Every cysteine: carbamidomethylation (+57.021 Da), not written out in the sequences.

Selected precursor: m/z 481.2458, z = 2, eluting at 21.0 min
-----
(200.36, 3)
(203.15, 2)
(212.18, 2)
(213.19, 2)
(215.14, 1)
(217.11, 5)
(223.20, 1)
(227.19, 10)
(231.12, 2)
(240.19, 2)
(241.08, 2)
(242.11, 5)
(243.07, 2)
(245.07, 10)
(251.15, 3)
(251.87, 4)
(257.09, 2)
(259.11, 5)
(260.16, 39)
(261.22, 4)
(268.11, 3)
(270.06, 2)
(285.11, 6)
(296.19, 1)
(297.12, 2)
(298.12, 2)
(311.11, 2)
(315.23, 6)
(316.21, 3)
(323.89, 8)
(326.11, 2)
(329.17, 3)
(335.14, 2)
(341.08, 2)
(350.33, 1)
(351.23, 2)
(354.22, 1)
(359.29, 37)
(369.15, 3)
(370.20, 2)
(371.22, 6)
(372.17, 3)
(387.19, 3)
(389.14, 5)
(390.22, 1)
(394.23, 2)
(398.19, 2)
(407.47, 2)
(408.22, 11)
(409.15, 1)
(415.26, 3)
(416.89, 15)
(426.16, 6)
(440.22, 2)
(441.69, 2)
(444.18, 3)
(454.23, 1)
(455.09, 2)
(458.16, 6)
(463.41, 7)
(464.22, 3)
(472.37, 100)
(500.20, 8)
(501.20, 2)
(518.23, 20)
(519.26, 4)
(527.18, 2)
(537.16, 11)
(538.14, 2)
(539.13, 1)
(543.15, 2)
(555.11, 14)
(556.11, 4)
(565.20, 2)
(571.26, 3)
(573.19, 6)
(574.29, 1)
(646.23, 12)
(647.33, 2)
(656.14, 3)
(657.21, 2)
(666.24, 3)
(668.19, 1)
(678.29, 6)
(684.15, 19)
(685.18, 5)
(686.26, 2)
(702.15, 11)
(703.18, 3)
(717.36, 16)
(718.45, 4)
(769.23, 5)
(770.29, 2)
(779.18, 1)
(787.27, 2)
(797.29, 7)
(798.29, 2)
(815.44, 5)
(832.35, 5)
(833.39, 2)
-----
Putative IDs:
1) EDAKEEIK: very high
Calculated monoisotopic mass: 960.4764 Da | Bonds covered: 6 of 7 | From protein: Pyruvate dehydrogenase E1 component subunit alpha (pdhA, P21881) | Position in protein: 322-329 | Taxon: Bacillus subtilis | Measured neutral mass: 960.477 Da | Peptide ends: one end was not made by the enzyme
Identified fragments:
| m/z | ion |
|---|---|
| 260.16 | y2 |
| 389.14 | y3 |
| 518.23 | y4 |
| 646.23 | y5 |
| 717.36 | y6 |
| 359.29 | y6++ |
| 832.35 | y7 |
| 416.89 | y7++ |
| 245.07 | b2 |
| 444.18 | b4 |
| 573.19 | b5 |
| 702.15 | b6 |
| 242.11 | y2-H2O |
| 371.22 | y3-H2O |
| 500.20 | y4-H2O |
| 426.16 | b4-H2O |
| 555.11 | b5-H2O |
| 684.15 | b6-H2O |
| 797.29 | b7-H2O |
| 217.11 | a2 |
| 472.37 | precursor-H2O++ |
| 390.22 | y3 isotope |
| 519.26 | y4 isotope |
| 574.29 | b5 isotope |
| 647.33 | y5 isotope |
| 703.18 | b6 isotope |
| 718.45 | y6 isotope |
| 833.39 | y7 isotope |

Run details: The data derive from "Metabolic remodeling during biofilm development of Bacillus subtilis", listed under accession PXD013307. Sampled organism(s): Bacillus subtilis subsp. subtilis NCIB 3610 = ATCC 6051 = DSM 10. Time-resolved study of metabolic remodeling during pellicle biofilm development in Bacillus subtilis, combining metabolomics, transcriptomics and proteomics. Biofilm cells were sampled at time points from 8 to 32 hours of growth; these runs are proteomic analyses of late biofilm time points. Recorded for this sample: strain: NCIB 3610; material: pellicle biofilm cells; time: 28 h. The peptides result from digestion with trypsin. Frag. method: HCD. Fragment masses are of low resolution, good to about 0.5 m/z.